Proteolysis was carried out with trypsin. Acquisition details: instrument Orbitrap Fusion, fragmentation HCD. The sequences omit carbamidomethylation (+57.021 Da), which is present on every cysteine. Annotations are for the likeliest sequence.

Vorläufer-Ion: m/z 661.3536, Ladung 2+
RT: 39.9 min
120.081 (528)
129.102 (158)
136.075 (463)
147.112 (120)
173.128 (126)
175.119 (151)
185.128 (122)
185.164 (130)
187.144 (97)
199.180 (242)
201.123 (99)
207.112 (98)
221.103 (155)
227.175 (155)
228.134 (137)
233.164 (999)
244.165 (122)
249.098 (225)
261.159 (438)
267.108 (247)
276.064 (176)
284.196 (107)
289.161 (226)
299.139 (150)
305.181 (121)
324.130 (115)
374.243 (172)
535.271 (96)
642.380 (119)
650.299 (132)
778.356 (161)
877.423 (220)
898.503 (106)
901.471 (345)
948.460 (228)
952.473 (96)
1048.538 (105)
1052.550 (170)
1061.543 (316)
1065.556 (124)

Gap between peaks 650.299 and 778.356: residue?
Observed 128.057, residue mass 128.059, matched to glutamine (Q).

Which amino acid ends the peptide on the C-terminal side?
K (lysine).

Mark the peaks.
{"y1 +K": 147.112, "y3 +TG": 305.181, "y5 +TE": 535.271, "y6 +D": 650.299, "y7 +Q": 778.356, "y8 +V": 877.423, "y9 +A": 948.460, "y10 +L": 1061.543, "b2 +FI": 261.159, "b3 +L": 374.243, "y1-H2O": 129.102, "a2": 233.164, "internal-LA": 185.128, "internal-IL-CO": 199.180, "internal-IL": 227.175, "internal-VQ": 228.134, "internal-LAV": 284.196, "imm(F)": 120.081}

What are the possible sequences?
FILAVQDTETGK
Reliability: secure

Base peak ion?
The peak at m/z 233.164 belongs to a2, i.e. the first 2 residues (FI), charge 1+, minus CO.

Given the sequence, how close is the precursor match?
That is an error of +0.1 ppm, since the calculated m/z is 661.3535.

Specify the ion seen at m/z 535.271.
At m/z 535.271: y5, corresponding to the last 5 residues (TETGK), charge 1+.